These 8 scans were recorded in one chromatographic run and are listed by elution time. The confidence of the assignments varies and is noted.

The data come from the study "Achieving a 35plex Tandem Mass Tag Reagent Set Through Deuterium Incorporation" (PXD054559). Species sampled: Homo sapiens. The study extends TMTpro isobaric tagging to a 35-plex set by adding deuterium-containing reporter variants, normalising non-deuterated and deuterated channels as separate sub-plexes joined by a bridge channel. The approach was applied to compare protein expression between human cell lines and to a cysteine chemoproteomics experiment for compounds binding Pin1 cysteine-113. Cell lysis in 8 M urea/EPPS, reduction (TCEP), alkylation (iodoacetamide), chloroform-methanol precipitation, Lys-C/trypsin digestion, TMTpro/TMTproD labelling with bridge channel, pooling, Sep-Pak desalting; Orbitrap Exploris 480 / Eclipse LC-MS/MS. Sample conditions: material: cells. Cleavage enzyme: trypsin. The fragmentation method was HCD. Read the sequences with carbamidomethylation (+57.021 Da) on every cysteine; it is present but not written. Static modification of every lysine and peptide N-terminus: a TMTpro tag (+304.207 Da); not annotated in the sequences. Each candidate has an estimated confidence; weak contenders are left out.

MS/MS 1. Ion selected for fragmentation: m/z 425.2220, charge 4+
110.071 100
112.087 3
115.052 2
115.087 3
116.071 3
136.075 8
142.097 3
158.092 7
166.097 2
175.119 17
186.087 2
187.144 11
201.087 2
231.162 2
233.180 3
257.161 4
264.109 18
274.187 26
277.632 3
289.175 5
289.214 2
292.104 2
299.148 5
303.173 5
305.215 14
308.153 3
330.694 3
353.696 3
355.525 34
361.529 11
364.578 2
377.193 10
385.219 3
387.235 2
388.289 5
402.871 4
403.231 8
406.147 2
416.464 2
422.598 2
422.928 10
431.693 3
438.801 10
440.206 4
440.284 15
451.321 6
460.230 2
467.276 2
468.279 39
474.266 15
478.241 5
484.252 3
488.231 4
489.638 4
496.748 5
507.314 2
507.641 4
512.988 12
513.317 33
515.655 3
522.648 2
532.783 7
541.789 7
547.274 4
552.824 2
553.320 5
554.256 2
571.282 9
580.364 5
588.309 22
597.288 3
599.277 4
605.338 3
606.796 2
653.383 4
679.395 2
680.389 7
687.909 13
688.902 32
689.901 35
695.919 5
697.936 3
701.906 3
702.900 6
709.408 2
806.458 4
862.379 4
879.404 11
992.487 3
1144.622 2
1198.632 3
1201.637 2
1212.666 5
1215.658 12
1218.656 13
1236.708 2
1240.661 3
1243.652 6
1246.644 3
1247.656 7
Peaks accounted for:
  110.071 immonium H
  468.279 b1
  274.187 y2
  588.309 y5
  175.119 y1
  474.266 y4
  440.284 a1
  305.215 whole tag
  879.404 y8
  571.282 y5-NH3
  136.075 immonium Y
  403.231 y3
  158.092 y1-NH3
  496.748 y9^2+
  303.173 b2^2+
  440.206 y8^2+
  257.161 y2-NH3
  862.379 y8-NH3
  488.231 y9-NH3^2+
  547.274 y10^2+
  605.338 b2
  353.696 b3^2+
  112.087 immonium R-NH3
  385.219 y3-H2O
  431.693 y8-NH3^2+
  992.487 y9
  201.087 internal AE
  186.087 internal NA
  292.104 internal N(-nh3)GH
  406.147 internal N(-nh3)GHN
  606.796 y11-H2O^2+
Likeliest peptide: YHTIN(-nh3)GHNAEVR
Probability: 0.35
Also possible: YHTINGHN(-nh3)AEVR (0.35); another sequence or form (0.30)

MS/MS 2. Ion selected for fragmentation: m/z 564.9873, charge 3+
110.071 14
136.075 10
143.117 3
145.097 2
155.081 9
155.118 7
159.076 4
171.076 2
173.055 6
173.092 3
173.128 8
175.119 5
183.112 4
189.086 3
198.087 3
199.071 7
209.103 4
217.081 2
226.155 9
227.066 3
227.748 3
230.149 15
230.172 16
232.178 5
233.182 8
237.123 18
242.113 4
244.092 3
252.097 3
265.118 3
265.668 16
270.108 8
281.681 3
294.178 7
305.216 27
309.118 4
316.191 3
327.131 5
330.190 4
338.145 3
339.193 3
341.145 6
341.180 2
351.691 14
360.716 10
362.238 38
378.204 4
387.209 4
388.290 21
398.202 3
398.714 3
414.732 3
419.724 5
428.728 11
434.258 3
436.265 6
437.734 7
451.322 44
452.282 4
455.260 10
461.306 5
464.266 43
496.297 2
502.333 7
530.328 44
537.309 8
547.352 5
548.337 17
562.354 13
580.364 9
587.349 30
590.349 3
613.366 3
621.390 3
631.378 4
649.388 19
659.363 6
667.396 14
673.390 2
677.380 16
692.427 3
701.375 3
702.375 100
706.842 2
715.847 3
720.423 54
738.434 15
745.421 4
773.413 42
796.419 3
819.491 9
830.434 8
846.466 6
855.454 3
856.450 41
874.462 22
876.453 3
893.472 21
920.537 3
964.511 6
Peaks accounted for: nothing assigned
Likeliest peptide: no peptide assigned

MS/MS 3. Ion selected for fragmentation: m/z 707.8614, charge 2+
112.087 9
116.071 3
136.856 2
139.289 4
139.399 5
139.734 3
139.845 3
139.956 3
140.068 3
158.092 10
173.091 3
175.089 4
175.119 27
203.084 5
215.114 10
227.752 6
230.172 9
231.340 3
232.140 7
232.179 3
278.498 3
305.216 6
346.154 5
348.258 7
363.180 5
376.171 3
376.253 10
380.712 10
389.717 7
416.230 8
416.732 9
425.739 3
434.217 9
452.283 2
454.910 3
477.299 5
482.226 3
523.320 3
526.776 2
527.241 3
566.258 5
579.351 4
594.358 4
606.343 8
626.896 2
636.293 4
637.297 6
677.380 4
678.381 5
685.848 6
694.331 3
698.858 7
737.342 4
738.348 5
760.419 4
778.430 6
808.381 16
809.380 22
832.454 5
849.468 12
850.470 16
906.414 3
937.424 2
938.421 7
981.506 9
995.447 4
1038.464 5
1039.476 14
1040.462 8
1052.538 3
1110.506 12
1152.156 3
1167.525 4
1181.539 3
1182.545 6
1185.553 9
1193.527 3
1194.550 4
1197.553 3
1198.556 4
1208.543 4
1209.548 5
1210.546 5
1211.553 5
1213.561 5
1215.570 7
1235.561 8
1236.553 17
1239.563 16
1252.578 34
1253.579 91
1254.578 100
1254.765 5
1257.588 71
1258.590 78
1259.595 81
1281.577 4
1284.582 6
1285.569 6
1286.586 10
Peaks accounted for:
  175.119 y1
  809.380 y8 isotope
  850.470 b6 isotope
  808.381 y8
  1039.476 y10 isotope
  849.468 b6
  158.092 y1-NH3
  215.114 y2-NH3
  376.253 b1
  434.217 y4
  112.087 immonium R-NH3
  606.343 b3
  348.258 a1
  938.421 y9 isotope
  232.140 y2
  305.216 whole tag
  637.297 y6 isotope
  778.430 b5
  346.154 y3-NH3
  363.180 y3
  1038.464 y10
  738.348 y7 isotope
  477.299 b2
  678.381 b4 isotope
  760.419 b5-H2O
  737.342 y7
  636.293 y6
  677.380 b4
  937.424 y9
Likeliest peptide: ATEATAMAMGR as its M+1 isotope
Probability: 0.99
Elemental formula: C51[13C]7H101N15[15N]2O19S2; Calculated monoisotopic mass: 1412.7077 Da

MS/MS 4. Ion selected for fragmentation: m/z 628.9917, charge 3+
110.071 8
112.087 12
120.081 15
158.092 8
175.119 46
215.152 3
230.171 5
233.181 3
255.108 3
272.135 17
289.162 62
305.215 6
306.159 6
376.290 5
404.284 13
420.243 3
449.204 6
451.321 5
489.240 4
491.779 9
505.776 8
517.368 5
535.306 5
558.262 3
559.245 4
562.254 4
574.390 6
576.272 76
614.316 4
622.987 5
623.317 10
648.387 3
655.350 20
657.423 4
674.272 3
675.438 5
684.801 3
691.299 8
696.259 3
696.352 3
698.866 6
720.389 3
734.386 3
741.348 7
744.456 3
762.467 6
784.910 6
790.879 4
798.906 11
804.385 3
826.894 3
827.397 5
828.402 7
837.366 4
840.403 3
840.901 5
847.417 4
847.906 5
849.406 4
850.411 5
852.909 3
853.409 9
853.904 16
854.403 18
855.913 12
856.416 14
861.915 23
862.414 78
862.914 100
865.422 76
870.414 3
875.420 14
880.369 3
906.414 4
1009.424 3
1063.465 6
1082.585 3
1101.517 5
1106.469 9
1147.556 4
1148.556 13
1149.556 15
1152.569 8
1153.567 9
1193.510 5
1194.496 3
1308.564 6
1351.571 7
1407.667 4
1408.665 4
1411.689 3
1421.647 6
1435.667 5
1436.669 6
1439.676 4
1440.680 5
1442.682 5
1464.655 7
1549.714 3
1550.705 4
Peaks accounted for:
  576.272 y5
  289.162 y2
  175.119 y1
  272.135 y2-NH3
  875.420 y8
  404.284 b1
  112.087 immonium R-NH3
  623.317 parent-NH3^3+
  1106.469 y10-NH3
  158.092 y1-NH3
  691.299 y6
  741.348 y14^2+
  1351.571 y13-NH3
  1464.655 y14-NH3
  305.215 whole tag
  574.390 b3
  762.467 b5
  517.368 b2
  622.987 parent-H2O^3+
  675.438 b4
  376.290 a1
  1193.510 y11-NH3
  559.245 y5-NH3
  562.254 y10^2+
  657.423 b4-H2O
  489.240 y4
  744.456 b5-H2O
  1009.424 y9-NH3
  684.801 y13^2+
  804.385 y7
  558.262 y5-H2O
  674.272 y6-NH3
Likeliest peptide: VLGTSPEAIDSAENR plus a sodium ion in place of a proton (+21.982 Da), site not determined
Probability: 0.90

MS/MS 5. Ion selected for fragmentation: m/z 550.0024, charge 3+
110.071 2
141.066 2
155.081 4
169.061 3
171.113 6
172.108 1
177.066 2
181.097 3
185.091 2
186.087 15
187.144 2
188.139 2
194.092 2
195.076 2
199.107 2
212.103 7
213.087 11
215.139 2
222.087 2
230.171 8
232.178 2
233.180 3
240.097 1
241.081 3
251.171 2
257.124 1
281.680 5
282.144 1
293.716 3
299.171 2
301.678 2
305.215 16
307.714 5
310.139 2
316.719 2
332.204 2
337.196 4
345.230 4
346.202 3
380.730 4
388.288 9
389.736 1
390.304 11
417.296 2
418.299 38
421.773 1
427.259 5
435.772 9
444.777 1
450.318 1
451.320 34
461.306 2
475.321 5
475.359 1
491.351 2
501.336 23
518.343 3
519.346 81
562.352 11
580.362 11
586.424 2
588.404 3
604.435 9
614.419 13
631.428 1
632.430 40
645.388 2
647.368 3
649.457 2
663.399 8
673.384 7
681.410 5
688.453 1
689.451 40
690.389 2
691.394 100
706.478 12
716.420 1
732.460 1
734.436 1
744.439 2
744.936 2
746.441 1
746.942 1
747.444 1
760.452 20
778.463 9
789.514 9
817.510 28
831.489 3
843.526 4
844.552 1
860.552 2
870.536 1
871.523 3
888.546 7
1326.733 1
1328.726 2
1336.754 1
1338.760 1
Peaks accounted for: nothing assigned
Likeliest peptide: not identified

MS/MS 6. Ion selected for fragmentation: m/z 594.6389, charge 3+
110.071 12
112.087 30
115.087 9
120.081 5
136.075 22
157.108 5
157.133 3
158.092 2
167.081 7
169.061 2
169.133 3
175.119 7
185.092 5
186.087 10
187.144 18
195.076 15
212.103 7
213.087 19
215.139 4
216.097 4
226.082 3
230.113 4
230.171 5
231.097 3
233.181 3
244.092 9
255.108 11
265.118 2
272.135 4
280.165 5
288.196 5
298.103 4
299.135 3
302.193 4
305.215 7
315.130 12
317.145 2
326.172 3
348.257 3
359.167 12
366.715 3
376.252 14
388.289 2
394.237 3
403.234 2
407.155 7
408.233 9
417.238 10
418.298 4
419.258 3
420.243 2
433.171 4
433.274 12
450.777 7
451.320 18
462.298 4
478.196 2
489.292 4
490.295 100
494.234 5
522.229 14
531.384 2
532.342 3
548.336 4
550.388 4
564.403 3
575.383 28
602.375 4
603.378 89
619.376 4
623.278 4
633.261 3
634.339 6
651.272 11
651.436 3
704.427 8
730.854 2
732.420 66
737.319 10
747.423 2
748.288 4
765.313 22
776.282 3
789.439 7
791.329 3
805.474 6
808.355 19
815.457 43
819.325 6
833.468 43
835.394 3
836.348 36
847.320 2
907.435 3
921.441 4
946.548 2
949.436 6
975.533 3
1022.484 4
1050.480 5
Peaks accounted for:
  490.295 b3
  603.378 b4
  732.420 b5
  815.457 b6-H2O
  833.468 b6
  836.348 y7
  112.087 immonium R-NH3
  575.383 a4
  765.313 y6
  136.075 immonium Y
  213.087 internal ET-H2O
  187.144 internal TI-CO
  522.229 y4
  376.252 b1
  359.167 y3
  315.130 internal ANE
  433.274 b2
  651.272 y5
  255.108 y2-NH3
  186.087 internal AN
  244.092 internal NE
  704.427 a5
  175.119 y1
  407.155 internal NEY
  305.215 whole tag
  949.436 y8
  819.325 y7-NH3
  805.474 a6
  157.108 y1-H2O
  1050.480 y9
  215.139 internal TI
  272.135 y2
  462.298 a3
  748.288 y6-NH3
  216.097 internal NE-CO
  226.082 internal NE-H2O
  231.097 internal ET
  348.257 a1
  633.261 y5-H2O
  478.196 internal ANEY
  158.092 y1-NH3
  946.548 b7
Likeliest peptide: AGGIETIANEYSD(-h2o)R
Probability: 0.85
Also possible: another sequence or form (0.15)
Elemental formula: C70[13C]7H121N19[15N]2O27; Calculated monoisotopic mass: 1780.8916 Da

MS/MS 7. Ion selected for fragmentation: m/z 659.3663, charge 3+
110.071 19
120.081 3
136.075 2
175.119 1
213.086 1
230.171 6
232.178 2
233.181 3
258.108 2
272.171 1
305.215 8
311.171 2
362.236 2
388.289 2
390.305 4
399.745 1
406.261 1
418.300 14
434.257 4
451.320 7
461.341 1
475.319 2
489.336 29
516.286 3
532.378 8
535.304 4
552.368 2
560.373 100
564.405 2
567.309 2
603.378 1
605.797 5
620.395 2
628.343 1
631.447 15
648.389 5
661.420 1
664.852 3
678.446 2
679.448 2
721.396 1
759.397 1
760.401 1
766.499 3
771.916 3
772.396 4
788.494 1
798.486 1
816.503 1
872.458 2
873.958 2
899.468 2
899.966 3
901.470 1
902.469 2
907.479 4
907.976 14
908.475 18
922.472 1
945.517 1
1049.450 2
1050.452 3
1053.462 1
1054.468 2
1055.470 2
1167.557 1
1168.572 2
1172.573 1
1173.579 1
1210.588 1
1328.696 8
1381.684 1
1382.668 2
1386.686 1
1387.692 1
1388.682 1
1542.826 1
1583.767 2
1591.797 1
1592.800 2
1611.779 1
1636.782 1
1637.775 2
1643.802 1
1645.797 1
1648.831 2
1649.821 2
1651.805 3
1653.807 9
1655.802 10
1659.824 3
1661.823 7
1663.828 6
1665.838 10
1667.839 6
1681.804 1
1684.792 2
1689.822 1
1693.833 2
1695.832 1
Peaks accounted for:
  305.215 whole tag
  1328.696 y9
  451.320 y1
  648.389 b3
  434.257 b1
  535.304 b2
  766.499 y4
  664.852 y9^2+
  771.916 y11^2+
  516.286 y6^2+
  552.368 y2
  620.395 a3
  945.517 b6
  1542.826 y11
  406.261 a1
  721.396 y10^2+
  1210.588 b8
Likeliest peptide: ETLPAEQDLTTK + a sodium ion in place of a proton (+21.982 Da) (site open)
Probability: 0.40
Also possible: another sequence or form (0.60)

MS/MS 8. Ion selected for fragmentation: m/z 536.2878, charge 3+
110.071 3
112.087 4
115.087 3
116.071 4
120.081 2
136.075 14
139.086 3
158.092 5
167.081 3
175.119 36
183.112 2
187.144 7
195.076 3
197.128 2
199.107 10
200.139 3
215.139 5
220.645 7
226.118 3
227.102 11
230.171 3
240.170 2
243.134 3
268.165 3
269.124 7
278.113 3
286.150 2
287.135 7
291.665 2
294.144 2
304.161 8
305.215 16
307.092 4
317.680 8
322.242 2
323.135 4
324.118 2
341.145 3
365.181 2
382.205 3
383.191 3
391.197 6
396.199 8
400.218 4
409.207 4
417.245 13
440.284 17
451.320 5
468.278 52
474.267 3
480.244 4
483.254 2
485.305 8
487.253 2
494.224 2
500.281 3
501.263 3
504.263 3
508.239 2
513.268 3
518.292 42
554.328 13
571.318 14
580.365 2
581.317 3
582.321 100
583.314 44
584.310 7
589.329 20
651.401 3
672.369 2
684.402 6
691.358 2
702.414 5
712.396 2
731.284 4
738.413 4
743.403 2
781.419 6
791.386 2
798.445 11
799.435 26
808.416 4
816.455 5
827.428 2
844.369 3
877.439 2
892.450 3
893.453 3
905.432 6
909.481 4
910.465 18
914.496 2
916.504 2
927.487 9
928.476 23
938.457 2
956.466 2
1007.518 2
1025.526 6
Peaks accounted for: nothing assigned
Likeliest peptide: no confident match